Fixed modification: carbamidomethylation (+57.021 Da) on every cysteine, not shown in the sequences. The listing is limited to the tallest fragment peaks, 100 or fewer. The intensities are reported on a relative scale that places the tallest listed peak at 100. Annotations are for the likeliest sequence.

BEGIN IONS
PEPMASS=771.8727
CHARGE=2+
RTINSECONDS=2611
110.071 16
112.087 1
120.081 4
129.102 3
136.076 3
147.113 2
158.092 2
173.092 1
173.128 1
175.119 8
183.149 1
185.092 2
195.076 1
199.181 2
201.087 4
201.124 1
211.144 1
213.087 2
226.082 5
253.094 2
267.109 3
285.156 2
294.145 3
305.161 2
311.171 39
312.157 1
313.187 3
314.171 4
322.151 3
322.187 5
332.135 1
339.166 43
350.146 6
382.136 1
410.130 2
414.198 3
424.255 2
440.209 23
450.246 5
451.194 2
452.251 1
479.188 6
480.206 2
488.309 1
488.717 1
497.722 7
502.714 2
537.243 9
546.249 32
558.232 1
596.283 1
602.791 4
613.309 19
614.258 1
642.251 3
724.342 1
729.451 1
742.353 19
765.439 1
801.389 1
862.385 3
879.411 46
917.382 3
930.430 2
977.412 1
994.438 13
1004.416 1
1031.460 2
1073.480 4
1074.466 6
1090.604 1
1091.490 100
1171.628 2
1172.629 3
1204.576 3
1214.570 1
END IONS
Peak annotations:
  110.071 imm H
  112.087 imm R-NH3
  120.081 imm F
  136.076 imm Y
  158.092 y1-NH3
  175.119 y1
  183.149 internal LP-CO
  185.092 internal PD-CO
  211.144 internal LP
  213.087 internal PD
  226.082 b2
  253.094 internal DH
  267.109 internal HE
  305.161 y2-NH3
  311.171 a3
  322.187 y2
  339.166 b3
  350.146 internal PDH
  382.136 internal DHE
  424.255 a4
  440.209 y6++
  450.246 y3
  452.251 b4
  479.188 internal PDHE
  488.717 y7-H2O++
  497.722 y7++
  537.243 y8-H2O++
  546.249 y8++
  558.232 internal HEYQ
  596.283 y4-NH3
  602.791 y9++
  613.309 y4
  642.251 internal PDHEY
  724.342 y5-H2O
  742.353 y5
  801.389 b7
  862.385 y6-NH3
  879.411 y6
  930.430 b8
  977.412 y7-NH3
  994.438 y7
  1073.480 y8-H2O
  1074.466 y8-NH3
  1091.490 y8
  1204.576 y9
Candidate: (-17.03)-QNLLPDHEYQFR [very strong, 99%]
Chemical formula: C70H99N19O21 | Calculated monoisotopic mass: 1541.7263 Da | From protein: Titin (TTN, Q8WZ42) | Protein positions: 19385-19396 | Taxon: Homo sapiens | Order not fixed by the main ion series: Q1-N2

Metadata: Species: Homo sapiens. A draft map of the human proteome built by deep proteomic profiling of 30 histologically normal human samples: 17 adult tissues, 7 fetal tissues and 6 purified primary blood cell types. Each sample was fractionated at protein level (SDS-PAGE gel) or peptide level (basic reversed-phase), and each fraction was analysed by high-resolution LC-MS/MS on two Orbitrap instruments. The sample: clinical group: histologically normal; time: adult; material: heart; extract: basic reversed-phase peptide fractionation; method: basic reversed-phase fractionation, LTQ Orbitrap Velos; fraction: 06. The data were collected using HCD fragmentation.